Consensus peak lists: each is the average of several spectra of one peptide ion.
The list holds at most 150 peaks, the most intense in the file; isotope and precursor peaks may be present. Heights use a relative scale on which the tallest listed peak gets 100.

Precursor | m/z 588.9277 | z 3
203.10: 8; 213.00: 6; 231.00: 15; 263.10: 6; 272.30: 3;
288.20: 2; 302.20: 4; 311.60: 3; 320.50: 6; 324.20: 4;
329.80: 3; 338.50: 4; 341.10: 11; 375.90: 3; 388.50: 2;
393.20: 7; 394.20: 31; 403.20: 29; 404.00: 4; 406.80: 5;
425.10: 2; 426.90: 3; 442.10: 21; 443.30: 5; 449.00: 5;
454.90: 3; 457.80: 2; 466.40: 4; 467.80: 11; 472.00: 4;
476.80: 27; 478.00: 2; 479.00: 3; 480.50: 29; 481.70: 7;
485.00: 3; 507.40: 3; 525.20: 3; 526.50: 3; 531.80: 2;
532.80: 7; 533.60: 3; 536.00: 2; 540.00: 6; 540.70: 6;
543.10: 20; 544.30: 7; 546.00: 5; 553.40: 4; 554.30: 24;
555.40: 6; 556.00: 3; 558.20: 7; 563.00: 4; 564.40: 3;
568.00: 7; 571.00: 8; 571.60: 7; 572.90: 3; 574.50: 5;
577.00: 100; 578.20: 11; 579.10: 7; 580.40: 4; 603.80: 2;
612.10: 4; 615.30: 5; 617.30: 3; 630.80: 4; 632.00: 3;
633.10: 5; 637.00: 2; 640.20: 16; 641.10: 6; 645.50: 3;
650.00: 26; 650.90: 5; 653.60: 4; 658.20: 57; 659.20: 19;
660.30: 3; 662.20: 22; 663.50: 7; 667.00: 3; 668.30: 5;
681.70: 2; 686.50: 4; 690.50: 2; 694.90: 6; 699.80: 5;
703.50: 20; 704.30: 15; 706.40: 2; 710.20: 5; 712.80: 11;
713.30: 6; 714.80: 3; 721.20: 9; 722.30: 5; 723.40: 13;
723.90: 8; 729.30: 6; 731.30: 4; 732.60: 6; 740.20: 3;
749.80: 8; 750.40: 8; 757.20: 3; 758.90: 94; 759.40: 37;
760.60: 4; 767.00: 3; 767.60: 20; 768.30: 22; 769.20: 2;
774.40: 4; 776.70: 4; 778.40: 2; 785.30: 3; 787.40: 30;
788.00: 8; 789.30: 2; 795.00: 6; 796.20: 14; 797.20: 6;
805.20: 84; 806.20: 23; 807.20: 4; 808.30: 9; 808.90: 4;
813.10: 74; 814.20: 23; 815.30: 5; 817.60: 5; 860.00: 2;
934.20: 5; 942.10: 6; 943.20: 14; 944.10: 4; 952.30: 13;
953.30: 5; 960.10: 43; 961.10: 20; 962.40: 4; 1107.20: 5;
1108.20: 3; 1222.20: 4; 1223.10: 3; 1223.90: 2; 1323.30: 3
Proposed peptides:
1. MVAFSNYFFDTTQGH (confident, 99%)
Mods: none; Chemical formula: C81H109N19O24S; Share of listed intensity explained: 50%; From protein: Tryptophanase (tnaA, P0A853); Location: 128-142; Organism: Escherichia coli; Residues the ladder does not order: M1-V2, A3-F4, S5-Y7, Q13-H15
Fragment matches:
231.00	b2
341.10	y3
394.20	y7-H2O++
403.20	y7++
442.10	y4
443.30	y4 13C
449.00	b4
467.80	y8-H2O++
476.80	y8++
480.50	b8++
543.10	y5
554.30	b9++
640.20	y6-H2O
658.20	y6
659.20	y6 13C
662.20	b11++
712.80	b12++
723.40	y12-H2O++
758.90	y13-H2O++
767.60	y13++ or b13-H2O++
796.20	b14-H2O++ or b7-NH3
805.20	y7 or b14++
808.30	y14-H2O++
813.10	b7
814.20	b7 13C
952.30	y8
953.30	y8 13C
960.10	b8
961.10	b8 13C

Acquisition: The biological material was derived from Escherichia coli. The technique used to fragment the peptides was CID. Low-resolution MS/MS; allow 0.5 m/z on fragment masses.